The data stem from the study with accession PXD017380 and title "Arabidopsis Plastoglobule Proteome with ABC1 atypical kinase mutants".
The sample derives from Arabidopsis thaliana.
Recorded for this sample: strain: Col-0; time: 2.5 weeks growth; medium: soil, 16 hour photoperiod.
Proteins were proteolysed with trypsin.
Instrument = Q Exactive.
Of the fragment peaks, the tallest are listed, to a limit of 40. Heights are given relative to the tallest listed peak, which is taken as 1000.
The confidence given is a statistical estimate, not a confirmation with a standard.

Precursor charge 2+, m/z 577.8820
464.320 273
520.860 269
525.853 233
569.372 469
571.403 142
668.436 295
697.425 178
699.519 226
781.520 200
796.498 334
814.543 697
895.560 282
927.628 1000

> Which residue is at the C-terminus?
Lysine, symbol K.

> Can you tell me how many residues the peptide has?
It has 10 residues.

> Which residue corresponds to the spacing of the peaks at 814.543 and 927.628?
Observed difference: 113.085. Matching residue: leucine or isoleucine (L/I). Residue mass: 113.084.

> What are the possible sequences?
NLLDKLVVLK (0.99)

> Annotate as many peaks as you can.
699.519 (y6), 814.543 (y7), 927.628 (y8), 464.320 (y8^2), 520.860 (y9^2), 697.425 (b6), 796.498 (b7), 895.560 (b8), 569.372 (parent-NH3^2)

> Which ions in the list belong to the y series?
y6, y7, y8 and y9.